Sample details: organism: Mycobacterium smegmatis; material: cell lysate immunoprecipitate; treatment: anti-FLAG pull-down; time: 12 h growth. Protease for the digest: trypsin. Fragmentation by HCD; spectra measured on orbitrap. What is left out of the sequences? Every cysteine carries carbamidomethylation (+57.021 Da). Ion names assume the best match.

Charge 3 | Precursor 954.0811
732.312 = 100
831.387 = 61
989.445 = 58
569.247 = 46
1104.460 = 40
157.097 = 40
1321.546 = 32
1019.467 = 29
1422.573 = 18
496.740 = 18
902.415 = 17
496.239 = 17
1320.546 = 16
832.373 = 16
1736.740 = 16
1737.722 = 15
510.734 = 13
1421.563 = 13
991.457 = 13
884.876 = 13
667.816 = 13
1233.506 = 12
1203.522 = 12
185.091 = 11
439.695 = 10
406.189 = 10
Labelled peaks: 406.189 y3, 569.247 y4, 732.312 y5, 831.387 y6, 902.415 y7, 989.445 y8, 1104.460 y9, 1233.506 y10, 1320.546 y11
Rank 1: DKSSSTASM[Oxidation]QLSSLTSEDSAVYYCAR (90%)
Elemental formula: C116H186N32O48S2 | Calculated mass: 2859.2539 Da | Error: -11.3 ppm | Matched intensity: 55% | Bond coverage: 9 of 25 | Observed mass: 2859.221 Da | Residues whose order the peaks leave open: D1-T15, C24-R26